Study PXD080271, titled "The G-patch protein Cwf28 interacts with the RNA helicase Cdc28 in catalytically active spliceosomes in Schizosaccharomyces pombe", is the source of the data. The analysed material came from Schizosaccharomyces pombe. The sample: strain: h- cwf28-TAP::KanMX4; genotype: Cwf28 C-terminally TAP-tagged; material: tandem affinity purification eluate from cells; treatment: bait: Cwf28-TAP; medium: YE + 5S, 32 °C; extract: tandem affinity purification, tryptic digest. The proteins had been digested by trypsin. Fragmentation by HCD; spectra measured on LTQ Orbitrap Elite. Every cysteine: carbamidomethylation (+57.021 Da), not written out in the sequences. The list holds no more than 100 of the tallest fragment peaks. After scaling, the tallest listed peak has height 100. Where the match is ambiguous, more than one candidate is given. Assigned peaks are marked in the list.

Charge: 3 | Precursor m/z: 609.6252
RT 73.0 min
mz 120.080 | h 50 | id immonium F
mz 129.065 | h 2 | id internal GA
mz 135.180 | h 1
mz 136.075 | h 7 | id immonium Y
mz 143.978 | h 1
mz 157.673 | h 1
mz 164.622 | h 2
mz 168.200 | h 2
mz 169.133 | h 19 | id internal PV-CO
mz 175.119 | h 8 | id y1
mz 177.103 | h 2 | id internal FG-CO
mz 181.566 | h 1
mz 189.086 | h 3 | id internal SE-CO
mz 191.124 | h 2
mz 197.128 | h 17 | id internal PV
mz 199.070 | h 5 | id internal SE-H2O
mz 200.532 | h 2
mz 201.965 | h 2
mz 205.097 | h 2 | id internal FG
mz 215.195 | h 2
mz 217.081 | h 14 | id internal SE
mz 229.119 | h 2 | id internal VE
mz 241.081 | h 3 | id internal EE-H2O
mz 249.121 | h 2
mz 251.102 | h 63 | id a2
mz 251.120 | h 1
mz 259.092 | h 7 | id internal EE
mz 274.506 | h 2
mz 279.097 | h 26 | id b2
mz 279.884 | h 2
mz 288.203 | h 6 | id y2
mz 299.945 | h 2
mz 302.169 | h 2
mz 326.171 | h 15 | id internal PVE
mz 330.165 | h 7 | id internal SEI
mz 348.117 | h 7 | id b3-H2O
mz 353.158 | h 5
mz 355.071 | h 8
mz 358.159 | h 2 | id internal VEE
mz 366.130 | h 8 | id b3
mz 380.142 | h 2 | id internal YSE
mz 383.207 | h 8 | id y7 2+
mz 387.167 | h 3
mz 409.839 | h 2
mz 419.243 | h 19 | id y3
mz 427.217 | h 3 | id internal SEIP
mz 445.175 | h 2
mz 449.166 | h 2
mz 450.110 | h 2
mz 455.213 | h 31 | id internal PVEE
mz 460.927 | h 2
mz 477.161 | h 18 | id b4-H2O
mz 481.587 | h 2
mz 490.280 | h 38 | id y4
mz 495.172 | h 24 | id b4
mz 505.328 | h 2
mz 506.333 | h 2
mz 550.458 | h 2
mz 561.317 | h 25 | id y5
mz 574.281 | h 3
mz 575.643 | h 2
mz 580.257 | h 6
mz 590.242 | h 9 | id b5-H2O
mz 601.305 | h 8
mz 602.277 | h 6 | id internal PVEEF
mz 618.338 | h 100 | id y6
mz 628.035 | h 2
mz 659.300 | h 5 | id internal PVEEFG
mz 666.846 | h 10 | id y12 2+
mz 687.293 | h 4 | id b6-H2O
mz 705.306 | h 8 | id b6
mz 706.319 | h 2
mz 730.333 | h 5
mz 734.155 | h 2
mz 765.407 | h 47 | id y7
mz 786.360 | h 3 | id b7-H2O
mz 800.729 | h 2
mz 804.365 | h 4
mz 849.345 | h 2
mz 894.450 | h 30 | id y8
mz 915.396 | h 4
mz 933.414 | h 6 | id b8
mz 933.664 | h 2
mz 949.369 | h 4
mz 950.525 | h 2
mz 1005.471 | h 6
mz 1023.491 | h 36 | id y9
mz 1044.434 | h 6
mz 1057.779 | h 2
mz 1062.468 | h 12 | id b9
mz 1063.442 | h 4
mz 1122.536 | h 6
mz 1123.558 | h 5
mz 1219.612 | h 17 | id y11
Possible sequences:
1) DYSEIPVEEFGAAMLR (confidence 99%)
Chemical formula: C81H123N19O27S
Monoisotopic mass: 1825.8557 Da
Mass error: -1.0 ppm
Matched intensity: 84%
Cleavages seen: 14 of 15
Species: Schizosaccharomyces pombe
Precursor neutral mass: 1825.854 Da
Residues the ladder does not order: D1-Y2